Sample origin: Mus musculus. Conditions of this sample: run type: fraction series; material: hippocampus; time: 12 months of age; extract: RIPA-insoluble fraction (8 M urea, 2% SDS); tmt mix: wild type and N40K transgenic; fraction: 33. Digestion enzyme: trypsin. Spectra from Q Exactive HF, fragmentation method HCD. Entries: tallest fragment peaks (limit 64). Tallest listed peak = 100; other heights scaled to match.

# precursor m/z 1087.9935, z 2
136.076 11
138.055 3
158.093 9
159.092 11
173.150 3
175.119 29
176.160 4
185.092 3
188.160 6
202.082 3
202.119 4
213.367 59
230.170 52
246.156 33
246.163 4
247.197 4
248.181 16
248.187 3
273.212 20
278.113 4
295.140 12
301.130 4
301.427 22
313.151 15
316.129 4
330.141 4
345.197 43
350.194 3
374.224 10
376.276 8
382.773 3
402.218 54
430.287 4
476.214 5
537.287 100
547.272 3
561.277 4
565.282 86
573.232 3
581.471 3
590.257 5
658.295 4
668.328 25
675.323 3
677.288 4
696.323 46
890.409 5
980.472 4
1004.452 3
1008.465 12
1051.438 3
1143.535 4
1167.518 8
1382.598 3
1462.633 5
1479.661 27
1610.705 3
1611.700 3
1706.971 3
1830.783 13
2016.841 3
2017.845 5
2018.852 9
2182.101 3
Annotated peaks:
ion	m/z
y1	175.119
y2	246.156
y4	561.277
y5	675.323
y7	890.409
y8	1004.452
y9	1167.518
y11	1382.598
y12	1479.661
y13	1610.705
y15	1830.783
b1	345.197
b2	402.218
b3	565.282
b4	696.323
b7	1008.465
y1-NH3	158.093
y5-NH3	658.295
y12-NH3	1462.633
b3-H2O	547.272
a2	374.224
a3	537.287
a4	668.328
a7	980.472
int PS	185.092
int NS	202.082
int YN	278.113
int PSQ-H2O	295.140
int NW	301.130
int PSQ	313.151
int WE	316.129
int NSQ	330.141
int PSQY	476.214
int PSQYN	590.257
int PSQYNS	677.288
imm. Y	136.076
imm. W	159.092
intact tag	230.170
y13 isotope	1611.700
Plausible peptides:
1. [TMT6plex]-DGYMPSQYNSQNWEAR, 0.99
Mods: a TMT 6/10/11-plex tag on the N-terminus | Formula: C91[13C]4H136N25[15N]O31S | Cleavages seen: 12 of 15 | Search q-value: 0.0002